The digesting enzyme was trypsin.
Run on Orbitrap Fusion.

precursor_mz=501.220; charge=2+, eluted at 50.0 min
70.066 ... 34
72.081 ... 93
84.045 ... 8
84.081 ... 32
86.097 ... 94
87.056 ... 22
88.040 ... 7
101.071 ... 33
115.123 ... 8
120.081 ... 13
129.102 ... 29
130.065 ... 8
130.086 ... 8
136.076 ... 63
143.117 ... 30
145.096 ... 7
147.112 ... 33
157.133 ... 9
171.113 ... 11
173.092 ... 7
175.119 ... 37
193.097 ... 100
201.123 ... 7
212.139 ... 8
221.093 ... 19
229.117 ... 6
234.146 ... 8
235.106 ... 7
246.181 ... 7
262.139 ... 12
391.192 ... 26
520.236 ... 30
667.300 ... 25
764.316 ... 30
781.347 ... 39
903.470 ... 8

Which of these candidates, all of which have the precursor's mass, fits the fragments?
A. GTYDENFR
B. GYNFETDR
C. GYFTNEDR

Answer: B, GYNFETDR.

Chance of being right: 99%
What each peak is: 175.119 is y1 +R | 391.192 is y3 +TD | 520.236 is y4 +E | 667.300 is y5 +F | 781.347 is y6 +N | 221.093 is b2 +GY | 764.316 is y6-NH3 | 193.097 is a2 | 84.045 is immonium E-H2O | 87.056 is immonium N | 88.040 is immonium D | 120.081 is immonium F | 136.076 is immonium Y